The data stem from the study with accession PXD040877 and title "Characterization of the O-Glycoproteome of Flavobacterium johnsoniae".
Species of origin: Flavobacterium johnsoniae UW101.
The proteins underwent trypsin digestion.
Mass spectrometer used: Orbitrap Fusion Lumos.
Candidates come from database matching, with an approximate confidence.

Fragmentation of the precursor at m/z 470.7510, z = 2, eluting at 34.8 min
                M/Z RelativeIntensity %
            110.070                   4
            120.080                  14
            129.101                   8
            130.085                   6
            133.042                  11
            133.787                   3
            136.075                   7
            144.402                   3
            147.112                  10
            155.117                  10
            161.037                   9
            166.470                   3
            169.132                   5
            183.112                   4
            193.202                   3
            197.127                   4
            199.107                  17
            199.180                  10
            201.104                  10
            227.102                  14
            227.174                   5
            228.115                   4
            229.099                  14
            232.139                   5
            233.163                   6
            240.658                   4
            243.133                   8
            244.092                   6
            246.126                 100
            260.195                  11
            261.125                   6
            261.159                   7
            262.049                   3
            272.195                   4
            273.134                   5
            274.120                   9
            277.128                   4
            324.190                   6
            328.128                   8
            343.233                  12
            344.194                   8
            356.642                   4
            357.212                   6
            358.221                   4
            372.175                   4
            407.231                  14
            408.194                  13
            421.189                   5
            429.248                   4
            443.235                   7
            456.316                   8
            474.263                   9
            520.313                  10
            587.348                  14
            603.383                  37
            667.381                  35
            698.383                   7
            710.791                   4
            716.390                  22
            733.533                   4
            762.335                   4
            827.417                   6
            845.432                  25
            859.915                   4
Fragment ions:
246.126 → a2
603.383 → y5-CH4SO
667.381 → y5
407.231 → y3
120.080 → immonium F
408.194 → FLM(+15.99) internal
343.233 → y3-CH4SO
133.042 → a1
260.195 → y2
147.112 → y1
520.313 → y4
274.120 → b2
456.316 → y4-CH4SO
129.101 → y1-H2O
130.085 → y1-NH3
421.189 → b3
Likeliest peptide: C(+57.02)IFLM(+15.99)LK 99%
Modifications: carbamidomethylation on C1 and oxidation on M5; Calculated mass: 939.4922 Da; Error: -5.0 ppm; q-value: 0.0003; Protein match: WavE lipopolysaccharide synthesis (Fjoh_0346, A5FN41); Residues: 314-320; Organism: Flavobacterium johnsoniae